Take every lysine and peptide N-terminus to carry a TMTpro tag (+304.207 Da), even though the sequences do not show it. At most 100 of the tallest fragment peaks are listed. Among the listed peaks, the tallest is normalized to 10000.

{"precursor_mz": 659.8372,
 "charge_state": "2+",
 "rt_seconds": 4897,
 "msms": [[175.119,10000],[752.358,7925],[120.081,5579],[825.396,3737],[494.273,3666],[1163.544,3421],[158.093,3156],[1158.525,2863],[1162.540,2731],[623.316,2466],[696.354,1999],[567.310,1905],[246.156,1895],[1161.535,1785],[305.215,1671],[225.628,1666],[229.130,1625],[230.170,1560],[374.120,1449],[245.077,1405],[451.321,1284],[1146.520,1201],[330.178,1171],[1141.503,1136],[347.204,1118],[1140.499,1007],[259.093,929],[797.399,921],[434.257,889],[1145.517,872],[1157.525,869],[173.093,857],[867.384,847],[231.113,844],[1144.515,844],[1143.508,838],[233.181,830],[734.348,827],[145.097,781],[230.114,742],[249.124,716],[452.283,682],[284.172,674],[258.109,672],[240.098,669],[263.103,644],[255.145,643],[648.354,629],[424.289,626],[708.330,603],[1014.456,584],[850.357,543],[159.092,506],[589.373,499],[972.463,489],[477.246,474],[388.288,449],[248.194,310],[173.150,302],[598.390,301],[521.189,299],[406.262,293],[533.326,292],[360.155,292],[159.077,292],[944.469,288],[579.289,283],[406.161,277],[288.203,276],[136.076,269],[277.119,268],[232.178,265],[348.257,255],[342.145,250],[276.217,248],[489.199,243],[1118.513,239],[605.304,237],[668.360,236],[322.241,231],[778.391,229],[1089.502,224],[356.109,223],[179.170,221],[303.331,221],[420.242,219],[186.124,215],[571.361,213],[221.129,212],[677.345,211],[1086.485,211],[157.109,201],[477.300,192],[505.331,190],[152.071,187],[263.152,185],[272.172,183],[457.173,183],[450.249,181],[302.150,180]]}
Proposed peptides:
- FDEEFTAR (0.99)
Calculated monoisotopic mass: 1317.6526 Da
Precursor error: +5.5 ppm
Bond coverage: 7 of 7
Residues the ladder does not order: none
Marked peaks: 175.119 (y1+), 752.358 (y6+), 120.081 (imm. F), 825.396 (b4+), 494.273 (y4+), 158.093 (y1-NH3+), 623.316 (y5+), 696.354 (b3+), 567.310 (b2+), 246.156 (y2+), 305.215 (intact tag), 229.130 (y2-NH3+), 374.120 (int DEE), 245.077 (int DE), 330.178 (y3-NH3+), 347.204 (y3+), 259.093 (int EE), 797.399 (a4+), 173.093 (int TA), 867.384 (y7+), 231.113 (int FT-H2O), 734.348 (y6-H2O+), 145.097 (int TA-CO), 249.124 (int FT), 452.283 (b1+), 424.289 (a1+), 850.357 (y7-NH3+), 972.463 (b5+), 477.246 (y4-NH3+), 521.189 (int DEEF), 944.469 (a5+), 406.161 (int EEF), 277.119 (int EF), 605.304 (y5-H2O+), 668.360 (a3+), 356.109 (int DEE-H2O), 221.129 (int FT-CO), 157.109 (y1-H2O+)

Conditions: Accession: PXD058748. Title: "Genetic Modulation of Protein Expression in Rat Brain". Sample from Rattus norvegicus. Conditions of this sample: material: whole brain. Enzyme: trypsin. Note that the data were acquired on Orbitrap Fusion with HCD fragmentation.